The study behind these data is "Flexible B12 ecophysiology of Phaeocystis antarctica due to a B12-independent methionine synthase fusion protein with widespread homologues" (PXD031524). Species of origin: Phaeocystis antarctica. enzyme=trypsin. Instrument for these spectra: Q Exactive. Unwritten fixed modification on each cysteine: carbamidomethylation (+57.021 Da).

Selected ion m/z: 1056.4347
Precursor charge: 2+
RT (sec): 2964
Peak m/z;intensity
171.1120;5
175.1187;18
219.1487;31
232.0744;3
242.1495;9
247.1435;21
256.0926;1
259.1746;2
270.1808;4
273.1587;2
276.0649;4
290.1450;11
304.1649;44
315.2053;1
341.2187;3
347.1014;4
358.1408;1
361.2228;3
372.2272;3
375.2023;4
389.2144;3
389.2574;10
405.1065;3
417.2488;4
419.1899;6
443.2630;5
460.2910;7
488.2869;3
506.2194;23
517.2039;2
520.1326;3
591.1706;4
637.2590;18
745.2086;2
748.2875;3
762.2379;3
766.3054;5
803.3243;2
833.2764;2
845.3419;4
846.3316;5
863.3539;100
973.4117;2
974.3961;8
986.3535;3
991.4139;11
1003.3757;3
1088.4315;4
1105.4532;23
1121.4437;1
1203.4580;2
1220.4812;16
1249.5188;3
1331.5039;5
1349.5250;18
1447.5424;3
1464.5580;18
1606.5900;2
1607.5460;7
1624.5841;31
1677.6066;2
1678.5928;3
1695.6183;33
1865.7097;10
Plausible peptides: {"FVGLACDEDNQPEMSEDR": "99%"}
Modified residues: only the fixed ones | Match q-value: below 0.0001 | Protein match: Flavodoxin-like domain-containing protein (PANT1444_LOCUS19329, A0A6T7TZC0) | Protein positions: 172-189 | Observed mass: 2110.855 Da
Peak labels:
* 171.1120 = int GL
* 175.1187 = y1
* 219.1487 = a2
* 232.0744 = int AC
* 242.1495 = int GLA
* 247.1435 = b2
* 270.1808 = int VGL
* 276.0649 = int CD
* 290.1450 = y2
* 304.1649 = b3
* 341.2187 = int VGLA
* 347.1014 = int ACD
* 358.1408 = int PEM
* 405.1065 = int CDE
* 417.2488 = b4
* 419.1899 = y3
* 460.2910 = a5
* 488.2869 = b5
* 506.2194 = y4
* 520.1326 = int CDED
* 637.2590 = y5
* 748.2875 = y6-H2O
* 766.3054 = y6
* 845.3419 = y7-H2O
* 846.3316 = y7-NH3
* 863.3539 = y7
* 991.4139 = y8
* 1088.4315 = y9-NH3
* 1105.4532 = y9
* 1203.4580 = y10-NH3
* 1220.4812 = y10
* 1249.5188 = b11
* 1331.5039 = y11-H2O
* 1349.5250 = y11
* 1464.5580 = y12
* 1607.5460 = y13-NH3
* 1624.5841 = y13
* 1677.6066 = y14-H2O
* 1678.5928 = y14-NH3
* 1695.6183 = y14
* 1865.7097 = y16